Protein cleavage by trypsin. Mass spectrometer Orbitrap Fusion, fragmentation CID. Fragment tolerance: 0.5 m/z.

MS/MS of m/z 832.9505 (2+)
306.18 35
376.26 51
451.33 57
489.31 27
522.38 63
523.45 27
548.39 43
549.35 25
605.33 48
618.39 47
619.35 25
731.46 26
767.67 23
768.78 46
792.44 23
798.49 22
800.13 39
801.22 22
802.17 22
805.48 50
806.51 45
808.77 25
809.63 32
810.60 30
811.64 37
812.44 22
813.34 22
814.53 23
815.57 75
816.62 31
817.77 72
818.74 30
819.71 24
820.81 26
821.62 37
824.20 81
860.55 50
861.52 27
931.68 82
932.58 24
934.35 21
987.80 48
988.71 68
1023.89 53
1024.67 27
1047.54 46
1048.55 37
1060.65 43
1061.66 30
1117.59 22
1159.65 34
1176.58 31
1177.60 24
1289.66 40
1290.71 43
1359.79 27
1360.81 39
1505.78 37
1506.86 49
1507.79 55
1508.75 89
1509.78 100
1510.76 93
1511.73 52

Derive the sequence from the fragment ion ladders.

Precursor m/z 832.9505 at 2+ works out to 1663.886 Da neutral mass.

Beginning at water plus a proton (19.018), read the y ions from the C-terminus:
y2 306.18: +287.16 = a mass that would fit M + R, or T + W
y 605.33: +299.15 = a mass that would fit L/I + W
y 805.48: +200.15 = a mass that would fit A + E, or L/I + S, or T + V
y 934.35: +128.87 = E
y 1047.54: +113.19 = L/I
y 1176.58: +129.04 = E
y 1289.66: +113.08 = L/I
From the final y ion to the full peptide (MH+): 375.23 = A with the terminal +304.21

b series, reading in from the N-terminus, initial value a proton (1.007):
b1 376.26: +375.25 = A with the terminal +304.21
b2 489.31: +113.05 = L/I
b3 618.39: +129.08 = E
b4 731.46: +113.07 = L/I
b5 860.55: +129.09 = E
b6 931.68: +71.13 = A
b7 1060.65: +128.97 = E
b8 1159.65: +99.00 = V
b10 1359.79: +200.14 = a mass that would fit A + E, or L/I + S, or T + V
Delta (MH+ - H2O - last b): 287.09 = a mass that would fit M + R, or T + W

These singly charged ions give only part of the sequence: [+304.2071]-ALELEAEV(200.14 Da)(287.16 Da). Each L may be isoleucine.

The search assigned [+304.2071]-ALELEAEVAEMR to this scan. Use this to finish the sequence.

The gap of 200.14 is AE, calculated 200.080.
The gap of 287.16 is MR, calculated 287.142.
Peptide mass: 1663.878 Da (calculated).

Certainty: confident
Labelled peaks: {"931.68": "b6", "824.20": "precursor-H2O++", "376.26": "b1", "860.55": "b5", "805.48": "y7", "605.33": "y5", "618.39": "b3", "1047.54": "y9", "1060.65": "b7", "1289.66": "y11", "1048.55": "y9 iso1", "306.18": "y2", "1159.65": "b8", "1176.58": "y10", "1061.66": "b7 iso1", "861.52": "b5 iso1", "489.31": "b2", "1359.79": "b10", "731.46": "b4", "619.35": "b3 iso1", "932.58": "b6 iso1", "1177.60": "y10 iso1", "934.35": "y8"}